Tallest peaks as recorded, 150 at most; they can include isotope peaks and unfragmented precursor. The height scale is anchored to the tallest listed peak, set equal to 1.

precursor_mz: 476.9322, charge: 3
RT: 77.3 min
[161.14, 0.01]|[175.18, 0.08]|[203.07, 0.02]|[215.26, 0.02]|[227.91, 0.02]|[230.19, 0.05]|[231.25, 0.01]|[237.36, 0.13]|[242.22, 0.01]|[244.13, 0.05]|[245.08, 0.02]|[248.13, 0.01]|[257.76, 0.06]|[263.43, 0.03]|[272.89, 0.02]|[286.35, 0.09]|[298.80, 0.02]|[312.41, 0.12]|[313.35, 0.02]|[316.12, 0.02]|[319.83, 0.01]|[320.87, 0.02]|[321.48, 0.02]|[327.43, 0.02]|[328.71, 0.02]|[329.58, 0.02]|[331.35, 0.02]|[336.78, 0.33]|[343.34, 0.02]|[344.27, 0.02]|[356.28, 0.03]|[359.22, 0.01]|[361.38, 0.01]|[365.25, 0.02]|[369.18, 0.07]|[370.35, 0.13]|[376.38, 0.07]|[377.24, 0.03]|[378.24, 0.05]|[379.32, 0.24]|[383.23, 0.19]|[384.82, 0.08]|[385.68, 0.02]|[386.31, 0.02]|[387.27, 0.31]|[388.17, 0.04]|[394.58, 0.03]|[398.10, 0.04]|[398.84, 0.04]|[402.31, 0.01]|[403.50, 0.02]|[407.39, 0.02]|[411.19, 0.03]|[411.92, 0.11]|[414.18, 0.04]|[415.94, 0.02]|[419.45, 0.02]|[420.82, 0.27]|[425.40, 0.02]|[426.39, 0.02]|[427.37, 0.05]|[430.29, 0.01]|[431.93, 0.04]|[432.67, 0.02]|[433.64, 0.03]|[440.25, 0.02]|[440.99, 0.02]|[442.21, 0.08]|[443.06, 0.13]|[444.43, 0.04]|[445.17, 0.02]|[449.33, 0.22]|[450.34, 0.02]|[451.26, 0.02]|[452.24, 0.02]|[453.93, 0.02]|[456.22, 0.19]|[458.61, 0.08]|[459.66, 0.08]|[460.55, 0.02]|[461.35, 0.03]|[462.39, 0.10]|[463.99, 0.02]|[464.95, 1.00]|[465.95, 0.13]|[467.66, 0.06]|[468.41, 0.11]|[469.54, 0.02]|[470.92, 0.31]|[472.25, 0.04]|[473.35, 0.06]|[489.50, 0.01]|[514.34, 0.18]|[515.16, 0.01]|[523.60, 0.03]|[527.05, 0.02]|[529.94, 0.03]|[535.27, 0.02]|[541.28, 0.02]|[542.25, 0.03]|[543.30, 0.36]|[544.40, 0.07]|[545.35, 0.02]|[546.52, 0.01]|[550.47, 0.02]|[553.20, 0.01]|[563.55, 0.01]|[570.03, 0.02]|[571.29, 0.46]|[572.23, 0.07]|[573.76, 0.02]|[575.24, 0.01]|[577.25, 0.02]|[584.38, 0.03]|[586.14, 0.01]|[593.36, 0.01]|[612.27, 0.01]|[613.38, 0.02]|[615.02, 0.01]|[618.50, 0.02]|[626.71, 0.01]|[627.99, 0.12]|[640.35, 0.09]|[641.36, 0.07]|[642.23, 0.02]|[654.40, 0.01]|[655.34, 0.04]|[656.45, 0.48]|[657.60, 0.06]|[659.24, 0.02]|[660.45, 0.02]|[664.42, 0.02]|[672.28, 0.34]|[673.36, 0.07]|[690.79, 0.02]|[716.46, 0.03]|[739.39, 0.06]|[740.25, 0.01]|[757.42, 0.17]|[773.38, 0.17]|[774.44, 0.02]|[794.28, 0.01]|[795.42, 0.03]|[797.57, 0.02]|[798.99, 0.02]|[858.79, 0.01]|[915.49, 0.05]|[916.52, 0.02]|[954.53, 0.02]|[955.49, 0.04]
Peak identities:
m/z 175.18: y1 +R
m/z 383.23: y3 +AH
m/z 514.34: y4 +M
m/z 571.29: y5 +G
m/z 286.35: y5++
m/z 672.28: y6 +T
m/z 336.78: y6++
m/z 773.38: y7 +T
m/z 387.27: y7++
m/z 343.34: b1 +[+229.1629]-L
m/z 472.25: b2 +E
m/z 543.30: b3 +A
m/z 656.45: b4 +I
m/z 757.42: b5 +T
m/z 379.32: b5++
m/z 915.49: b7 +TG
m/z 458.61: b7++
m/z 627.99: b10++ +MAH
m/z 370.35: b5-H2O++
m/z 420.82: b6-H2O++
m/z 449.33: b7-H2O++
m/z 470.92: prec-H2O+++
m/z 515.16: y4 iso1
m/z 544.40: b3 iso1
m/z 572.23: y5 iso1
m/z 657.60: b4 iso1
m/z 673.36: y6 iso1
m/z 774.44: y7 iso1
m/z 916.52: b7 iso1
Peptide: [+229.1629]-LEAITTGMAHR
Chance of being right: 0.99
Chemical formula: C58[13C]4H106N17[15N]O18S; Monoisotopic mass: 1427.7758 Da; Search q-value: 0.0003; From protein: Alpha-1,3/1,6-mannosyltransferase ALG2 (PAPYR_3343, A0ABQ8UMC4); Protein positions: 147-157; Residues whose order the peaks leave open: A9-H10

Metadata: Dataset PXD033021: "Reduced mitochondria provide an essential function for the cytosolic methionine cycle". The sample originates from Paratrimastix pyriformis. Experimental condition: material: cells; tmt channels: differential centrifugation subcellular fractions (LOPIT). The proteins were cleaved with trypsin. Acquisition: CID on Orbitrap Fusion. Expect fragment mass errors of up to 0.5 m/z.